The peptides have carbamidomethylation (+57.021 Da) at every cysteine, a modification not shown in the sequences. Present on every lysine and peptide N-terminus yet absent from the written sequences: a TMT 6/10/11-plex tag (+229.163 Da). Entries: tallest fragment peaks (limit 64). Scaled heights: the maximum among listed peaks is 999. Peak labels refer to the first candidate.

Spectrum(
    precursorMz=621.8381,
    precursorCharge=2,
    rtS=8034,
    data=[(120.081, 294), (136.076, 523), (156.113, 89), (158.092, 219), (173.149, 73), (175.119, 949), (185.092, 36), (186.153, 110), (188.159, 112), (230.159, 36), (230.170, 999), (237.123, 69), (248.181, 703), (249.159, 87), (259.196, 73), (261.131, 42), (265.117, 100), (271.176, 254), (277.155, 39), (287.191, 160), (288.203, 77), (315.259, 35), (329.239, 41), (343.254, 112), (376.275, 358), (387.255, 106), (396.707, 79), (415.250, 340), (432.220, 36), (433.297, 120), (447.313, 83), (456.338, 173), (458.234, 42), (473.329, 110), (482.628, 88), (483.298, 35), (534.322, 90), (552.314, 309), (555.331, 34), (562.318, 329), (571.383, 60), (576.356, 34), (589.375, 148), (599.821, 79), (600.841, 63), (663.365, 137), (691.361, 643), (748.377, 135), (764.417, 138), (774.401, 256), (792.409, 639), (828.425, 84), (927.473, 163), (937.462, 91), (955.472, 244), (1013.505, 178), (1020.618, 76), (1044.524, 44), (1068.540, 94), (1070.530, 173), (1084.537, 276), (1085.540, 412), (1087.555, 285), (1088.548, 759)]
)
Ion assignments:
  120.081 imm. F
  136.076 imm. Y
  158.092 y1-NH3
  175.119 y1
  230.170 intact tag
  237.123 internal TY-CO
  249.159 internal YL-CO
  259.196 a1
  265.117 internal TY
  271.176 y2-NH3
  277.155 internal YL
  287.191 b1
  288.203 y2
  387.255 a2
  415.250 b2
  534.322 a3
  552.314 y4
  562.318 b3
  663.365 a4
  691.361 b4
  764.417 a5
  774.401 b5-H2O
  792.409 b5
  828.425 y6
  927.473 a6
  937.462 b6-H2O
  955.472 b6
Potential peptides:
1) GQFETYLR (confidence 99%)
Modified residues: only the fixed ones
Molecular formula: C54[13C]4H88N13[15N]O16
Calculated mass: 1241.6607 Da
Explained intensity: 58%
Cleavages seen: 7 of 7
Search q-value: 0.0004
Source protein: Acid ceramidase (ASAH1, Q13510)
Residues: 379-386
Measured neutral mass: 1241.662 Da

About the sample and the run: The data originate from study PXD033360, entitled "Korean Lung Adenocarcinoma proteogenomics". Origin (species): Homo sapiens. Recorded for this sample: material: lung tissue; clinical group: never-smoker lung adenocarcinoma without EGFR or ALK alteration; extract: tryptic peptides, high-pH reversed-phase fraction, global proteome; fraction: 22. Digestion of the proteins employed trypsin. Fragmentation was carried out by HCD, with Q Exactive as the instrument.